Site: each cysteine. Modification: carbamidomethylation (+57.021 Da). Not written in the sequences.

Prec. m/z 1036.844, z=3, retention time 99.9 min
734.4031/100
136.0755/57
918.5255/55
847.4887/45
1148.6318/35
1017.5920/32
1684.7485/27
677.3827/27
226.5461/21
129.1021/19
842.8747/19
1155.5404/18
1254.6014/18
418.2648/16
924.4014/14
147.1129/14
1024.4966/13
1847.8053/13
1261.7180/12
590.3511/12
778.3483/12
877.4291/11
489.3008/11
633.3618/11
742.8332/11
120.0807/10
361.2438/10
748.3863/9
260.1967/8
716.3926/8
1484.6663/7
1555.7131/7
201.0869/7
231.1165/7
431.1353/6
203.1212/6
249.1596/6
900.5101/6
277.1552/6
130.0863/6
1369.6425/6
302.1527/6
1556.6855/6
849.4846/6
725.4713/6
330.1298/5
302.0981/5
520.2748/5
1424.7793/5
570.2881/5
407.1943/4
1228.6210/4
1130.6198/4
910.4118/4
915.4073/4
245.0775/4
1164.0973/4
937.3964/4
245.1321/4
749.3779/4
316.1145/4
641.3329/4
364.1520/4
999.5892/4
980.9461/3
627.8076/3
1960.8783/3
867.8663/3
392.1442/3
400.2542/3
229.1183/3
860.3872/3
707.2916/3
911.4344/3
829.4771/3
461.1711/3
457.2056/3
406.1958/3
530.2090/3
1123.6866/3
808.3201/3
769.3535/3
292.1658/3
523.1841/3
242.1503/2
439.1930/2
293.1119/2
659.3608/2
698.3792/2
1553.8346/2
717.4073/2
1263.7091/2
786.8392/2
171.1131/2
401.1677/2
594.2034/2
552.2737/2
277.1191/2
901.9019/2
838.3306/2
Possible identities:
* KYDLLDEFMVDDAEYIMVALGSTAGTIK [very strong, 99%]
PTMs: none
Bond coverage: 26 of 27
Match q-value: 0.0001
From protein: Pyruvate synthase subunit PorA (Ferpe_1201, H9UCP6)
Neutral mass: 3107.510 Da
Stretches of unproven order: K1-Y2
Peak labels: [(734.4031, "y(8)"), (136.0755, "immonium Y"), (918.5255, "y(10)"), (847.4887, "y(9)"), (1148.6318, "y(12)"), (1017.5920, "y(11)"), (1684.7485, "b(14)"), (677.3827, "y(7)"), (129.1021, "y(1)-18"), (842.8747, "b(14)^2"), (1155.5404, "b(9)"), (1254.6014, "b(10)"), (418.2648, "y(4)"), (924.4014, "b(15)^2"), (147.1129, "y(1)"), (1024.4966, "b(8)"), (1847.8053, "b(15)"), (1261.7180, "y(13)"), (590.3511, "y(6)"), (778.3483, "b(13)^2"), (877.4291, "b(7)"), (489.3008, "y(5)"), (633.3618, "b(5)"), (742.8332, "b(12)^2"), (120.0807, "immonium F"), (361.2438, "y(3)"), (748.3863, "b(6)"), (260.1967, "y(2)"), (716.3926, "y(8)-18"), (1484.6663, "b(12)"), (1555.7131, "b(13)"), (201.0869, "int. AE"), (231.1165, "int. MV"), (203.1212, "int. MV-28"), (249.1596, "int. YI-28"), (900.5101, "y(10)-18"), (277.1552, "int. YI"), (130.0863, "y(1)-17"), (1369.6425, "b(11)"), (302.1527, "int. MVA"), (330.1298, "int. VDD"), (302.0981, "int. DDA"), (520.2748, "b(4)"), (1424.7793, "y(14)"), (407.1943, "b(3)"), (1130.6198, "y(12)-18"), (915.4073, "b(15)-18^2"), (245.0775, "int. DE"), (245.1321, "int. IM"), (316.1145, "int. DAE"), (364.1520, "int. AEY"), (999.5892, "y(11)-18"), (980.9461, "b(16)^2"), (627.8076, "b(10)^2"), (1960.8783, "b(16)"), (392.1442, "int. DEF"), (400.2542, "y(4)-18"), (229.1183, "int. DL"), (829.4771, "y(9)-18"), (461.1711, "int. MVDD"), (406.1958, "int. EYI"), (769.3535, "b(13)-18^2"), (292.1658, "b(2)"), (523.1841, "int. DEFM"), (242.1503, "int. ALG"), (293.1119, "int. EY"), (1553.8346, "y(15)"), (171.1131, "int. VA"), (401.1677, "int. VDDA"), (277.1191, "int. EF")]

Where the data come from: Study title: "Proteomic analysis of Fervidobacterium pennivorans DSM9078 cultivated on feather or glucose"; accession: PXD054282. Origin (species): Fervidobacterium pennivorans DSM 9078. Experimental condition: strain: DSM 9078; genome: CP003260. The protease used was trypsin. MS/MS acquired on Orbitrap Exploris 480.